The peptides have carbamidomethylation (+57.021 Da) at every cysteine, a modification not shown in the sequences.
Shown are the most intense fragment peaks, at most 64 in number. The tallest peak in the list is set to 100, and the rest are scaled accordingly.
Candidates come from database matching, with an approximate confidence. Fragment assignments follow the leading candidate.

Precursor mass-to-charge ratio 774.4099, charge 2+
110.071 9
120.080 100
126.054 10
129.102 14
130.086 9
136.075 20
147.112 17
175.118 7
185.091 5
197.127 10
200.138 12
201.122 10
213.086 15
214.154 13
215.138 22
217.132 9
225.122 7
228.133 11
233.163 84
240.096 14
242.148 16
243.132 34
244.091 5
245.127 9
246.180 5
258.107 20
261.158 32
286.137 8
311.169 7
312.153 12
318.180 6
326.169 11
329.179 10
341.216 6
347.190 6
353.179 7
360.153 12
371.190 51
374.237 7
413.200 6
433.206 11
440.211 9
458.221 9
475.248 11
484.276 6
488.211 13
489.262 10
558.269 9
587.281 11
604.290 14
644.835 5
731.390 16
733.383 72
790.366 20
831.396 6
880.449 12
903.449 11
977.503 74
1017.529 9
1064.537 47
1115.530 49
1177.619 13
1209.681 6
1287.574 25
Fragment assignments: y_1 (147.112), y_2 (246.180), y_3 (374.237), y_4 (489.262), y_6 (733.383), y_7 (880.449), y_8 (977.503), y_9 (1064.537), y_10 (1177.619), b_2 (243.132), b_3 (371.190), b_4 (484.276), y_1-18 (129.102), y_1-17 (130.086), b_2-18 (225.122), b_3-18 (353.179), a_2 (215.138), internal-SP (185.091), internal-QV-28 (200.138), internal-LS (201.122), internal-QL-28 (214.154), internal-PF-28 (217.132), internal-QV (228.133), internal-EQ-18 (240.096), internal-QL (242.148), internal-DQ (244.091), internal-PF (245.127), internal-EQ (258.107), internal-QLS-18 (311.169), internal-QLS (329.179), internal-PFD (360.153), internal-EQLS (458.221), internal-PFDQ (488.211), internal-PFDQV (587.281), imm. F (120.080)
Putative peptide: IEQLSPFPFDQVK [99%]
Molecular formula: C73H110N16O21 | Explained intensity: 61% | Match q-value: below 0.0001 | Neutral mass: 1546.805 Da | Residues whose order the peaks leave open: I1-E2, P8-F9
Probably mixed in: FLGDPDIWEQAEK/2 at m/z 774.37, with b_2 (261.158), b_3 (318.180), y_3 (347.190), b_4 (433.206), y_4 (475.248), y_5 (604.290), y_6 (790.366), y_7 (903.449), y_9 (1115.530), y_11 (1287.574)

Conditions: Species: Sparus aurata. For digestion, trypsin was used. MS instrument: Q Exactive.